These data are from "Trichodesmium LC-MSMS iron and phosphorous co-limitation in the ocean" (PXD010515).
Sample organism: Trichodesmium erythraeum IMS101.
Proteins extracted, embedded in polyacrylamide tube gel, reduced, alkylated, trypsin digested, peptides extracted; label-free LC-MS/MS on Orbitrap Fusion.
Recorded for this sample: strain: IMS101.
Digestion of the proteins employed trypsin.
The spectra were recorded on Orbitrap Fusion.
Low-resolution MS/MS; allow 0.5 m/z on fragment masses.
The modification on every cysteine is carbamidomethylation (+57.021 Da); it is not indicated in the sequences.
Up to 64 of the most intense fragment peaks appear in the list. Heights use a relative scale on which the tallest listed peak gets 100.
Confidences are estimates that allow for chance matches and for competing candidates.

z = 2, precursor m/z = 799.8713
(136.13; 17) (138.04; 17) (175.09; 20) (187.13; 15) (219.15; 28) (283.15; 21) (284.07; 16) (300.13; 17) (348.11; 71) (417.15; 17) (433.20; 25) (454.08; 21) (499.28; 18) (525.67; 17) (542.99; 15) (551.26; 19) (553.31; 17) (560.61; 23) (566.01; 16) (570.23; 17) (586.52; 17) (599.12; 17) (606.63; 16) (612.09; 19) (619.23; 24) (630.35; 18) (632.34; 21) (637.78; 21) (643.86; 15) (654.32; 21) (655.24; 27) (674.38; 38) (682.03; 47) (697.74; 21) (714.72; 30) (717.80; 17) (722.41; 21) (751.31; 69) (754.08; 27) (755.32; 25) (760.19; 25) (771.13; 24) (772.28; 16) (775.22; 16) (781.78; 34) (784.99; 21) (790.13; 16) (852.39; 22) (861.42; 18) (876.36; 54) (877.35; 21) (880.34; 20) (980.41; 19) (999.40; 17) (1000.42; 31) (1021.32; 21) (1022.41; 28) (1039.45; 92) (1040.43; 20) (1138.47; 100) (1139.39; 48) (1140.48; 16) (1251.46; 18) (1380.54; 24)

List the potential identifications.
#1 AM[Oxidation]EIVYSDQELER	0.99

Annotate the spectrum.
[(1138.47, "y9"), (1039.45, "y8"), (348.11, "b3"), (876.36, "y7"), (1139.39, "y9 isotope"), (682.03, "y11-H2O^2"), (674.38, "y5"), (219.15, "b2"), (1022.41, "y8-NH3"), (433.20, "a4"), (1380.54, "y11"), (877.35, "y7 isotope"), (1040.43, "y8 isotope"), (175.09, "y1"), (1251.46, "y10"), (417.15, "y3"), (136.13, "Y immonium")]

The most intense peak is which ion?
The peak at m/z 1138.47 is the ion y9, which here means the last 9 residues (VYSDQELER), charge 1+.

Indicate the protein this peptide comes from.
Carbamoyl phosphate synthase large chain (carB, Q110M4), residues 728 to 740.

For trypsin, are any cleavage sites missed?
None.